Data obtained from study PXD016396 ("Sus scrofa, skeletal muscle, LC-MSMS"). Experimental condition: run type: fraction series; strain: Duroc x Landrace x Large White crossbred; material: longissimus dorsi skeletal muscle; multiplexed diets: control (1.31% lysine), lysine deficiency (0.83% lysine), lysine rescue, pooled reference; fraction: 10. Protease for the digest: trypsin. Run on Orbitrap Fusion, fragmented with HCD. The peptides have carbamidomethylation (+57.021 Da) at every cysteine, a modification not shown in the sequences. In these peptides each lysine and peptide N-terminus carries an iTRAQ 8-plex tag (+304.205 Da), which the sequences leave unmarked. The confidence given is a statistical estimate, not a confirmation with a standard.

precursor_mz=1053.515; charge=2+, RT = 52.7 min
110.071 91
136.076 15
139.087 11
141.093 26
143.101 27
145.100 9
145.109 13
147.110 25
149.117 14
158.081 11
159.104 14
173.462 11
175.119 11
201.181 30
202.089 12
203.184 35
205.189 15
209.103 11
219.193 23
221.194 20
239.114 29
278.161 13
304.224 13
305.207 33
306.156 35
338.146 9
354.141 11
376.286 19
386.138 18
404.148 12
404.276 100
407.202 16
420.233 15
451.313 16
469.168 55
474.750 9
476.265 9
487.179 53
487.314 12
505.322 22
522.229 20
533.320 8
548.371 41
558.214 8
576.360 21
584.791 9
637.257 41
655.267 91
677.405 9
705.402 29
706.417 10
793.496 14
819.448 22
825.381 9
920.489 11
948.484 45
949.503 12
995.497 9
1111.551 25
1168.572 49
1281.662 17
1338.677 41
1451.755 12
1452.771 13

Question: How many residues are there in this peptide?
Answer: Peptide length = 17 residues.

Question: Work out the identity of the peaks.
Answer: 487.179 [y4], 558.214 [y5], 655.267 [y6], 825.381 [y8], 995.497 [y10], 404.276 [b1], 505.322 [b2], 576.360 [b3], 705.402 [b4], 819.448 [b5], 948.484 [b6], 1111.551 [b7], 1168.572 [b8], 1281.662 [b9], 1338.677 [b10], 1451.755 [b11], 469.168 [y4-H2O], 637.257 [y6-H2O], 487.314 [b2-H2O], 920.489 [b15-H2O²⁺], 376.286 [a1], 548.371 [a3], 677.405 [a4], 209.103 [int AH], 239.114 [int HT], 306.156 [int PAH], 354.141 [int HTD], 407.202 [int PAHT], 522.229 [int PAHTD], 110.071 [Imm-H], 136.076 [Imm-Y], 1452.771 [b11 13C]

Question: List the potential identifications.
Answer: VTAENEYGIGLPAHTDD
Probability: 99%
Not ruled out: -

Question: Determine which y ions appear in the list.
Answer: y4, y5, y6, y8 and y10.